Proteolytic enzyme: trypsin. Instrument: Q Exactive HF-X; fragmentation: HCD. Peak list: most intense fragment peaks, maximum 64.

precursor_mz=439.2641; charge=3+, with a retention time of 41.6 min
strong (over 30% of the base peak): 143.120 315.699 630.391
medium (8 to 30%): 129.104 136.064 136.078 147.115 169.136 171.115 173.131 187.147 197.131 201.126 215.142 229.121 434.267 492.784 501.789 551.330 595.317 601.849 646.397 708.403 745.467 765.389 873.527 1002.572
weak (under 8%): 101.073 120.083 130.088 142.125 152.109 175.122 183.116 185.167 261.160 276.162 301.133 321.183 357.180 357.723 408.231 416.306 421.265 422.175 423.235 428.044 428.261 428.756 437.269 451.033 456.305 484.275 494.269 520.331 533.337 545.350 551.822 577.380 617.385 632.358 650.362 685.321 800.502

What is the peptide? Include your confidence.
  LTVEQVTELRK	almost certain, 99%

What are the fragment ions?
147.115 = y1+ +K | 416.306 = y3+ +LR | 545.350 = y4+ +E | 646.397 = y5+ +T | 745.467 = y6+ +V | 873.527 = y7+ +Q | 437.269 = y7++ | 1002.572 = y8+ +E | 501.789 = y8++ | 551.330 = y9++ +V | 601.849 = y10++ +T | 215.142 = b2+ +LT | 129.104 = y1-H2O+ | 130.088 = y1-NH3+ | 428.261 = y7-H2O++ | 428.756 = y7-NH3++ | 492.784 = y8-H2O++ | 197.131 = b2-H2O+ | 187.147 = a2+ | 357.180 = int VEQ | 101.073 = Imm-Q

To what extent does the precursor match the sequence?
Taking 439.2575 as the calculated m/z, the error equals +15.0 ppm.

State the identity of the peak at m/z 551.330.
Peak at m/z 551.330, assigned y9++: the last 9 residues (VEQVTELRK), charge 2+.

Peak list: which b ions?
b2.